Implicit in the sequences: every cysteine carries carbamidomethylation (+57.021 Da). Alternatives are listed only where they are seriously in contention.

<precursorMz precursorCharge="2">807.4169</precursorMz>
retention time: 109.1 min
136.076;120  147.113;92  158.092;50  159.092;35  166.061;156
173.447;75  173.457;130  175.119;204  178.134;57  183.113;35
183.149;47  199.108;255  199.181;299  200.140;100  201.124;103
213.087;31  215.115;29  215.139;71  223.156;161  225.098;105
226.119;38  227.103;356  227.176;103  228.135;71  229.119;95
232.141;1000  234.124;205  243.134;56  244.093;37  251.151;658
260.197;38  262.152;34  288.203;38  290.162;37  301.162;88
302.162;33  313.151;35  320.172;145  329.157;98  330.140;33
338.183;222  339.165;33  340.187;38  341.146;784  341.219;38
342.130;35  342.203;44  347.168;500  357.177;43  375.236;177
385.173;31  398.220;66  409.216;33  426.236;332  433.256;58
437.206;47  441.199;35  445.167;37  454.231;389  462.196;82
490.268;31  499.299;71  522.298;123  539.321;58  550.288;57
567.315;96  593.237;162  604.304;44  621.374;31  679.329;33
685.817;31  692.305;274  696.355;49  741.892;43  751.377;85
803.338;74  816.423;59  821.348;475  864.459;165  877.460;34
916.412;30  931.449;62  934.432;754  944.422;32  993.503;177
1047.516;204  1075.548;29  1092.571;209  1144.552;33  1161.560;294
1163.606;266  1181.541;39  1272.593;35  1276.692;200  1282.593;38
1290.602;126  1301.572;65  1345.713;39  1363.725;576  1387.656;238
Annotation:
y1 175.119
y2 232.141
y3 347.168
y4 462.196
y5 593.237
y6 692.305
y7 821.348
y8 934.432
y9 1047.516
y10 1161.560
y11 1290.602
y12 1387.656
b2 227.176
b5 567.315
y1-NH3 158.092
y2-NH3 215.115
y3-H2O 329.157
y3-NH3 330.140
y4-NH3 445.167
y7-H2O 803.338
y11-H2O 1272.593
y12-NH3++ 685.817
b5-NH3 550.288
a2 199.181
a5 539.321
ENI-H2O internal 339.165
LPE internal 340.187
PEN internal 341.146
NII internal 341.219
IEV internal 342.203
ENI internal 357.177
LPEN internal 454.231
PENIIE internal 696.355
Match: ILPENIIEVMDN(+0.98)GR
Certainty: 99%
PTMs: deamidation on N12
Molecular formula: C69H116N18O24S
Calculated mass: 1612.8131 Da
Intensity explained: 49%
Source protein: DNA gyrase subunit B (gyrB, D5RE78)
Organism: Fusobacterium nucleatum
Residues the ladder does not order: none

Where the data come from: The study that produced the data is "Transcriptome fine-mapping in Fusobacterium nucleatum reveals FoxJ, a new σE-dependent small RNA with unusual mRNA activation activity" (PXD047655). Biological source: Fusobacterium nucleatum subsp. nucleatum ATCC 23726. Sample conditions: strain: ATCC 23726; material: cells; genome: NZ_CP028109.1. The protease used was trypsin. MS2 spectra: HCD, acquired on Orbitrap Fusion.